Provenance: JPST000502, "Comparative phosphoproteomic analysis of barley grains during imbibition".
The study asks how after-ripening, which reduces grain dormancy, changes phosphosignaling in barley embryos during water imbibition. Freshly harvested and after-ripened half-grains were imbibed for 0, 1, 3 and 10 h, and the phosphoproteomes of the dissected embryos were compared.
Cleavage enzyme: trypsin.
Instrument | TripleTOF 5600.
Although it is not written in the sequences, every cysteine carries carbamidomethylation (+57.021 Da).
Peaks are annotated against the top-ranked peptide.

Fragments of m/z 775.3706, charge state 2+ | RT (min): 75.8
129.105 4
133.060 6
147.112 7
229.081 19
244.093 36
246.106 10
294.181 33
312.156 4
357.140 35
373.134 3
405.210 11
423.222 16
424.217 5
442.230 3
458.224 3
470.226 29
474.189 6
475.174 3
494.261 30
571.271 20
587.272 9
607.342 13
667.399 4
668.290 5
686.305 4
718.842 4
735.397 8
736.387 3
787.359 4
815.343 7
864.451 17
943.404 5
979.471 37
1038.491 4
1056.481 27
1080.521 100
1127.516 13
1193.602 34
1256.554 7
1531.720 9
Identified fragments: y1 (147.112), b2 (229.081), internal DQ (244.093), y2 (294.181), b3 (357.140), internal DEQ (373.134), y3-H2O (405.210), y3 (423.222), y7-NH3(2+) (424.217), a4 (442.230), internal DQLT (458.224), b4 (470.226), y4 (494.261), b5 (571.271), y5 (607.342), b6-H2O (668.290), b6 (686.305), y12(2+) (718.842), y6 (735.397), b7 (815.343), y7 (864.451), b8 (943.404), y8 (979.471), b9 (1056.481), y9 (1080.521), b10 (1127.516), y10 (1193.602), b11 (1256.554)
Proposed peptide: [Acetyl]-ADQLTDEQIAEFK
Assignment confidence: 0.99
PTMs: acetylation on the N-terminus
Formula: C67H104N16O26
Error: -2.7 ppm
Cleavages seen: 12 of 12
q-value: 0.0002
Measured neutral mass: 1548.727 Da
Residues whose order the peaks leave open: none